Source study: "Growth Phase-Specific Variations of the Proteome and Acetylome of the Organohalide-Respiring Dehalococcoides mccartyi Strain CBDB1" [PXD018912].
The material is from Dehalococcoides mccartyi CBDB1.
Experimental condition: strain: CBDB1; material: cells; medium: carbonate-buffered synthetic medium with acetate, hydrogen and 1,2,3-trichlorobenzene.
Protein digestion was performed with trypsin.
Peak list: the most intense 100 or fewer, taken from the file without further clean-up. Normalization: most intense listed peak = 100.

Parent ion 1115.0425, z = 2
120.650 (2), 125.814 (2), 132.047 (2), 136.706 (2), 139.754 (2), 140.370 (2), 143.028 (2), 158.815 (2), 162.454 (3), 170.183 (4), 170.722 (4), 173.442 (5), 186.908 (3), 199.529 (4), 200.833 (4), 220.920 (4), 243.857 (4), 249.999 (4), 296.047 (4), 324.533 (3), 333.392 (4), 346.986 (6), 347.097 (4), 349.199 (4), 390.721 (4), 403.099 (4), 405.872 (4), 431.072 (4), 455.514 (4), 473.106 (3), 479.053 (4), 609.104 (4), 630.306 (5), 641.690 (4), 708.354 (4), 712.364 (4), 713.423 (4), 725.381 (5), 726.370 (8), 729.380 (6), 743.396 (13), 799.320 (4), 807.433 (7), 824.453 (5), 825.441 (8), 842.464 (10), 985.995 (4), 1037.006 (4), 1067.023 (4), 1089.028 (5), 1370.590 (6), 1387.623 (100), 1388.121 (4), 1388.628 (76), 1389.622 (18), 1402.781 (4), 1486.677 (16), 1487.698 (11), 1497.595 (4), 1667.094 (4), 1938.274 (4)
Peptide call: LATTENLVPNDEEVDAEIEK, probability 0.60
Annotated peaks: 1387.62 y(12) | 1486.68 y(13) | 630.31 b(6) | 743.40 b(7) | 842.46 b(8) | 1370.59 y(12)-NH3 | 725.38 b(7)-H2O | 726.37 b(7)-NH3 | 824.45 b(8)-H2O | 825.44 b(8)-NH3 | 1388.63 y(12) M+1 | 1389.62 y(12) M+2